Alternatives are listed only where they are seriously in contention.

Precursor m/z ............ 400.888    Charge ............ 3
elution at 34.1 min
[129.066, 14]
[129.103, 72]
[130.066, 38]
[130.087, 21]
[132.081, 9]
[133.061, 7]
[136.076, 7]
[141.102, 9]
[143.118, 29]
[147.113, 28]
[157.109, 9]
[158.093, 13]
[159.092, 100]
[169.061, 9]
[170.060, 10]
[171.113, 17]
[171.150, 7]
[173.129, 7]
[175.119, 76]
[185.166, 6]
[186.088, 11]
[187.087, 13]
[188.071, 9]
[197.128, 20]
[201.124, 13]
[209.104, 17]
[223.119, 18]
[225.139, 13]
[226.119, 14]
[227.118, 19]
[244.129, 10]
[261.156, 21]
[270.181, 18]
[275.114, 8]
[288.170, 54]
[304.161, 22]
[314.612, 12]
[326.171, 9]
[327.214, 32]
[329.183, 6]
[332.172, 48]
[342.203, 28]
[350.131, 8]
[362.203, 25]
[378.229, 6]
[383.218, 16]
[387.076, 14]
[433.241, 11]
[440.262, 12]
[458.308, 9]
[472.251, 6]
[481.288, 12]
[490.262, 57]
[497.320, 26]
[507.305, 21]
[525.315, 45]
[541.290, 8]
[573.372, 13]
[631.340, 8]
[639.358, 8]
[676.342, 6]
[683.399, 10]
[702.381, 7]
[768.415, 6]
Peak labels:
y1+ 147.113
y2+ 261.156
y3+ 362.203
y4+ 433.241
y5+ 490.262
y6+ 676.342
b2+ 171.113
b3+ 327.214
b5+ 525.315
b7+ 768.415
y1-H2O+ 129.103
y1-NH3+ 130.087
y2-NH3+ 244.129
y5-H2O+ 472.251
b5-H2O+ 507.305
a2+ 143.118
a5+ 497.320
internal RPTW 541.290
W immonium 159.092
Top candidate: GLRPTWGATNK (prob. 99%)
Modifications: none; Elemental formula: C53H85N17O15; Explained intensity: 44%; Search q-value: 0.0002; Source protein: Protein kinase domain-containing protein (CHLRE_12g507750v5, A0A2K3D2U5); Precursor neutral mass: 1199.642 Da; Order taken from the database: G1-L2, P4-T5

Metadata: The sample was taken from Chlamydomonas reinhardtii. For digestion, trypsin was used. Analysis was carried out on Orbitrap Exploris 480.